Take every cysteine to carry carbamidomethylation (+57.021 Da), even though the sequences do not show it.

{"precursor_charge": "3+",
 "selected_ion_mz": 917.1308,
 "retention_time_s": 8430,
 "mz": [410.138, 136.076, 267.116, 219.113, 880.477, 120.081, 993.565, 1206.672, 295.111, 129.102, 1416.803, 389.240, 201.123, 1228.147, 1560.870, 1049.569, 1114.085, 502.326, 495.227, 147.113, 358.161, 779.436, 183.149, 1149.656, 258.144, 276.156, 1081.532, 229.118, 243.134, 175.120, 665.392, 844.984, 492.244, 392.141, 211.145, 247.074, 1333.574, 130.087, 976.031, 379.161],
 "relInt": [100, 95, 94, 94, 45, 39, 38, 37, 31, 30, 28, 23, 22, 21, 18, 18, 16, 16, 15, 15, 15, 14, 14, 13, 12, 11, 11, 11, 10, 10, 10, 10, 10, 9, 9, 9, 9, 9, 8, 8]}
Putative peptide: YMDIEFDFKGSPLGGVITNYLLEK (0.99)
Precursor mass error: -0.5 ppm; Matched intensity: 86%; Cleavages seen: 18 of 23; Protein's organism: Mus musculus; Observed mass: 2748.371 Da
Assigned peaks: 120.081 (imm F) | 129.102 (y1-H2O+) | 130.087 (y1-NH3+) | 136.076 (imm Y) | 147.113 (y1+) | 183.149 (internal PL-CO) | 201.123 (internal DI-CO) | 211.145 (internal PL) | 229.118 (internal DI) | 243.134 (internal IE) | 247.074 (internal MD) | 258.144 (y2-H2O+) | 267.116 (a2+) | 276.156 (y2+) | 295.111 (b2+) | 358.161 (internal DIE) | 379.161 (internal TNY) | 389.240 (y3+) | 410.138 (b3+) | 492.244 (internal ITNY) | 502.326 (y4+) | 665.392 (y5+) | 779.436 (y6+) | 844.984 (y16++) | 880.477 (y7+) | 976.031 (y18++) | 993.565 (y8+) | 1049.569 (y19++) | 1114.085 (y20++) | 1149.656 (y10+) | 1206.672 (y11+) | 1228.147 (y22++) | 1333.574 (b11+) | 1416.803 (y13+) | 1560.870 (y15+)

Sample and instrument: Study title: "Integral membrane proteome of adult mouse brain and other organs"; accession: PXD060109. Material from Mus musculus was analysed. The sample: genotype: wild type; material: intestine; extract: integral membrane fraction (carbonate-extracted); time: adult. Enzymatic digestion was performed using trypsin.